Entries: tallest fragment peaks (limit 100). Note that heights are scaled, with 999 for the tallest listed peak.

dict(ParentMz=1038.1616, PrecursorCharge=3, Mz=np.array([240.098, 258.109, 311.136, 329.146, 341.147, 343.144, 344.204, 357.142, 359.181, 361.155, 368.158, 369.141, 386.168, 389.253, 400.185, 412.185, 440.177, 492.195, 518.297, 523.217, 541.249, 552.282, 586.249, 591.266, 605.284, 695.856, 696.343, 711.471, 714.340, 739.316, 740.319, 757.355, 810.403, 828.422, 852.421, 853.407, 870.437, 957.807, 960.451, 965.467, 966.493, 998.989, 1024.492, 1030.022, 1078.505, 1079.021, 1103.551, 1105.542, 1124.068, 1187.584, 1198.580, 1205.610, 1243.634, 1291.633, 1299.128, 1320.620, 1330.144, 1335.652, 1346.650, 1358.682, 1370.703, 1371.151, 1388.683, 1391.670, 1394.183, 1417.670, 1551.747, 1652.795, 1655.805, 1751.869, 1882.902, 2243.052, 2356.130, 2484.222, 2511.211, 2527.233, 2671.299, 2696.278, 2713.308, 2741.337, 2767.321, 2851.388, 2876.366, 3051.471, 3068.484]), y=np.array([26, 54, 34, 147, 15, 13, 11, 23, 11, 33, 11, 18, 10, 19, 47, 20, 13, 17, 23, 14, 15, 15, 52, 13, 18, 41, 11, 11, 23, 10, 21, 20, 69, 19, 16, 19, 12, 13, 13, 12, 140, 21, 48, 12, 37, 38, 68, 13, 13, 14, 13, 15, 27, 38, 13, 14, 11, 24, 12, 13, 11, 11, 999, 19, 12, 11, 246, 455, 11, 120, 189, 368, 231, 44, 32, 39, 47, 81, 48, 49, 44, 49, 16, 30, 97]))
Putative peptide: AEQAGEK[+43.0058]LSC[+57.0215]IMVTYPSTHGVYEETIR
Certainty: good
Mods: carbamylation on K7 and carbamidomethylation on C10; Chemical formula: C133H210N36O46S2; Calculated monoisotopic mass: 3111.4641 Da; Error: -0.4 ppm; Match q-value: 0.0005; Organism: Enterobacter cloacae; Precursor neutral mass: 3111.463 Da; Order not fixed by the main ion series: A1-Q3, G5-E6, C10-I11, S17-T18, G20-V21, Y22-E23, T25-R27
Peak labels: y3 (389.253), y4 (518.297), y6 (810.403), y8 (966.493), y9 (1103.551), y9²⁺ (552.282), y11 (1291.633), y12 (1388.683), y13 (1551.747), y14 (1652.795), y15 (1751.869), y16 (1882.902), y18²⁺ (1078.505), y19 (2243.052), y20 (2356.130), y21 (2527.233), y23 (2713.308), b3 (329.146), b4 (400.185), b6 (586.249), b7 (757.355), b8 (870.437), y10-NH3 (1187.584), y23-NH3 (2696.278), y24-NH3 (2767.321), b3-H2O (311.136), b5-NH3 (440.177), b7-NH3 (740.319), b8-H2O (852.421), b8-NH3 (853.407), int. EQ-H2O (240.098), int. EQ (258.109), int. LSC[+57.0215]-H2O (343.144), int. IMV (344.204), int. LSC[+57.0215] (361.155), int. EQAG (386.168), int. SC[+57.0215]IM (492.195)

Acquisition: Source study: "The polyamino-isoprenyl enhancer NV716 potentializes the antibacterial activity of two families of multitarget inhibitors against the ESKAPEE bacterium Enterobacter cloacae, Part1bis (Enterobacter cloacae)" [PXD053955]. The sample derives from Enterobacter cloacae. Conditions of this sample: strain: ATCC 23355; material: cell lysate; extract: streptavidin enrichment of click-labelled proteins. The digesting enzyme was trypsin. Mass spectrometer used: Q Exactive Plus. Fragments with a clear isotope pattern were recalculated as singly charged ions.